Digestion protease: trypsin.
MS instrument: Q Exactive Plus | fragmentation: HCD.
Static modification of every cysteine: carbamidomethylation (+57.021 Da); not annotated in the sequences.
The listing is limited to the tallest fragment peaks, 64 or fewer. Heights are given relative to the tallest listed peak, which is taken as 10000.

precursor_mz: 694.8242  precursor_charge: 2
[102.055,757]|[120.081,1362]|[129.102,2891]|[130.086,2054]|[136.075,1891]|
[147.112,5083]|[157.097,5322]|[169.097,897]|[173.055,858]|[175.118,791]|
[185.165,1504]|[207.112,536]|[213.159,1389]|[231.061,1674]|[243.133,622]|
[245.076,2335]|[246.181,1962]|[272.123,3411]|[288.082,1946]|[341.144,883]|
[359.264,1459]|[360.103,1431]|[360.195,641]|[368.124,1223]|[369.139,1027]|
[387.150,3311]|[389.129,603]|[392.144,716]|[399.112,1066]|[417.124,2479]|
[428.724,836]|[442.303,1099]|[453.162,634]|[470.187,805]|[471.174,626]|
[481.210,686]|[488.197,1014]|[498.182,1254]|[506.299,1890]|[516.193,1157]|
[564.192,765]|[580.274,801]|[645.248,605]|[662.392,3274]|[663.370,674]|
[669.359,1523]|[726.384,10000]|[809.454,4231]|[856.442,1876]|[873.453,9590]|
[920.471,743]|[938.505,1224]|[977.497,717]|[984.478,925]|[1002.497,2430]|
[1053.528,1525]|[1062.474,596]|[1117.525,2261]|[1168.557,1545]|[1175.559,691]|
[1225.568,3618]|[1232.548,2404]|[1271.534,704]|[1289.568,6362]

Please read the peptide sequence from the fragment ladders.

The precursor, m/z 694.8242 with charge state 2+, has neutral mass 1387.634 Da.

y series, reading in from the C-terminus, initial value water plus a proton (19.018):
y1 147.112: +128.094 = K
y2 246.181: +99.069 = V
y3 359.264: +113.083 = L/I
y4 506.299: +147.035 = M(+15.99)
y5 669.359: +163.060 = Y
y6 726.384: +57.025 = G
y7 873.453: +147.069 = F
y8 1002.497: +129.044 = E
y9 1117.525: +115.028 = D
y10 1232.548: +115.023 = D
y11 1289.568: +57.020 = G
Going from the last y ion to the whole peptide (MH+): 99.07 = V

Start at 1.007 (a proton) and follow the b series from the N-terminus:
b(n) 157.097: +156.090 = a gap, perhaps R, or G + V
b(n) 272.123: +115.026 = D
b(n) 387.150: +115.027 = D
b(n) 516.193: +129.043 = E

The peptide matched here is VGDDEFGYM(ox)LVK; its mass is calculated as 1387.633 Da. The masses do not tell L from I, so that choice is not read from the ladders.

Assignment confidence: firm, 99%
Ion assignments:
726.384 y_6
873.453 y_7
1289.568 y_11
157.097 b_2
147.112 y_1
809.454 y_7-CH4SO
1225.568 y_11-CH4SO
272.123 b_3
387.150 b_4
129.102 a_2
417.124 int GDDE
1002.497 y_8
1232.548 y_10
245.076 int DE
1117.525 y_9
130.086 y_1-NH3
246.181 y_2
288.082 int GDD
136.075 immonium Y
506.299 y_4
231.061 int DD
1168.557 y_10-CH4SO
1053.528 y_9-CH4SO
669.359 y_5
185.165 int LV-CO
359.264 y_3
360.103 int DDE
213.159 int LV
120.081 immonium F
498.182 b_5-H2O
368.124 int GYM(ox)
516.193 b_5
442.303 y_4-CH4SO
369.139 b_4-H2O
488.197 a_5
984.478 y_8-H2O
173.055 int GD
102.055 immonium E
392.144 int DEF
481.210 int GYM(ox)L
360.195 int M(ox)LV
645.248 b_6-H2O